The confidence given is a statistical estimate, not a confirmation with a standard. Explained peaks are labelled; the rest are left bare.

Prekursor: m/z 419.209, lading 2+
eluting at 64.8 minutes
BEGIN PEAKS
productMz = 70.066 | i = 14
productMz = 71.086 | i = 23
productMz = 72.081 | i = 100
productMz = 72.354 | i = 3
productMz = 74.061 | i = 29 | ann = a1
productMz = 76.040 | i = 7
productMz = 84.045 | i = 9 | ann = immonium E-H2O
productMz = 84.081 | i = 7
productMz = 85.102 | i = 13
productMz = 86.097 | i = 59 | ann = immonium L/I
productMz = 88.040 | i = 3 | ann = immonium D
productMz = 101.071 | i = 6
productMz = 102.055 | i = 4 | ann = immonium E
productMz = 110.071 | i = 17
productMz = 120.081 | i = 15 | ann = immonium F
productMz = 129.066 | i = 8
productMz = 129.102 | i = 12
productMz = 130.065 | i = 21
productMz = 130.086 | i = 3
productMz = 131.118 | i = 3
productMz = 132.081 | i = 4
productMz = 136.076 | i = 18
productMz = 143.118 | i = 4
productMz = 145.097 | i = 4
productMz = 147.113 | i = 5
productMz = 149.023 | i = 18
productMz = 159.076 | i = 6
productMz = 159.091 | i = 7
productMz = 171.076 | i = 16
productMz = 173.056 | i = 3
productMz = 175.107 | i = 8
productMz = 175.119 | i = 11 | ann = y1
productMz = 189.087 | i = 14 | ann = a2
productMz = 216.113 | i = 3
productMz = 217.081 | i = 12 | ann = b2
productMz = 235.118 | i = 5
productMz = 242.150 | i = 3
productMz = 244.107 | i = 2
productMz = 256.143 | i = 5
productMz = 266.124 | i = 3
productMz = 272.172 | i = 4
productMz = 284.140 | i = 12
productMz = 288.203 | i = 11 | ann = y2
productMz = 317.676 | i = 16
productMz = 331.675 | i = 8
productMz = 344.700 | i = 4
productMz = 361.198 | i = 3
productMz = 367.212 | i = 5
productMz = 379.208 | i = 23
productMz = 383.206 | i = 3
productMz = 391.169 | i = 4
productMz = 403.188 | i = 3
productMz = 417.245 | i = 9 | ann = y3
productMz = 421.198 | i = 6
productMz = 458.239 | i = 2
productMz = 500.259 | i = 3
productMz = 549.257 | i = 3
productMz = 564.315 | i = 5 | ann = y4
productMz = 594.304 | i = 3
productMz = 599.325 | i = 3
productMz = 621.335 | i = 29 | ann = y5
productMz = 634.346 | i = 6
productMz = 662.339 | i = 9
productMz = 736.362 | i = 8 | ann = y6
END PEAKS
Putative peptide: TDGFELR (prob. 0.99)
Modifications: none
Theoretical neutral mass: 836.4028 Da
Bonds covered: 6 of 6
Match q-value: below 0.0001
Stretches of unproven order: none

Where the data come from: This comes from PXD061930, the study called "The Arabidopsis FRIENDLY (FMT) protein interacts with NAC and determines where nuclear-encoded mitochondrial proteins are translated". The biological source of the sample is Arabidopsis thaliana. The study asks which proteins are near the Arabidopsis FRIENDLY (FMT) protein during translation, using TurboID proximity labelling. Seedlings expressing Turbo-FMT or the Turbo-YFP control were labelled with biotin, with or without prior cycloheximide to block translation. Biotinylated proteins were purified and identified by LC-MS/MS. Conditions of this sample: material: seedlings; time: 8 days growth, 6 h biotin labelling; medium: liquid medium; extract: streptavidin-purified biotinylated proteins, on-bead trypsin digest. The protein sample was treated with trypsin for digestion. Instrument used: Q Exactive Plus.